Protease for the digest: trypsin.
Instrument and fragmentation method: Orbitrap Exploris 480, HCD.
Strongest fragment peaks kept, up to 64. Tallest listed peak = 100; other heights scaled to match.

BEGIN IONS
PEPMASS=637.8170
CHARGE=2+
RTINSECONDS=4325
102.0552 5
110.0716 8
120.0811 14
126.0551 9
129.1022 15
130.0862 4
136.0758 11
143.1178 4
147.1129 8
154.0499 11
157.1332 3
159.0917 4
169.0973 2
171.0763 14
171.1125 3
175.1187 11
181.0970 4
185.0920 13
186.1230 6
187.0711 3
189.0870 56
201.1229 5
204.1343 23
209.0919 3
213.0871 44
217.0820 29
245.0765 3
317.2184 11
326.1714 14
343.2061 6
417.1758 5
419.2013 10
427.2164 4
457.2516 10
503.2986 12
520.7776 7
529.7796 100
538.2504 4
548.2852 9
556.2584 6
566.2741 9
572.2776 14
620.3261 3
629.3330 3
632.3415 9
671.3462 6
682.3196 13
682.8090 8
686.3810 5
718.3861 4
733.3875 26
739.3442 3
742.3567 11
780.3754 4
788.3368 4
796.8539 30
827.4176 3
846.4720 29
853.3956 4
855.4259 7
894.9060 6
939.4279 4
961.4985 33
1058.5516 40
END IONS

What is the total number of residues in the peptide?
A total of 11 residues.

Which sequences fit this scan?
#1 SEPDLTEWLGK, almost certain, 99%

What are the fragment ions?
y1+ +K at 147.11, y2+ +G at 204.13, y3+ +L at 317.22, y4+ +W at 503.30, y5+ +E at 632.34, y6+ +T at 733.39, y7+ +L at 846.47, y8+ +D at 961.50, y9+ +P at 1058.55, y9++ at 529.78, b2+ +SE at 217.08, y1-H2O+ at 129.10, y1-NH3+ at 130.09, y2-H2O+ at 186.12, y9-H2O++ at 520.78, a2+ at 189.09, internal LG-CO at 143.12, internal LG at 171.11, internal PD-CO at 185.09, internal PD at 213.09, internal PDL at 326.17, internal TEW at 417.18, internal PDLT at 427.22, internal PDLTE at 556.26, E immonium at 102.06, W immonium at 159.09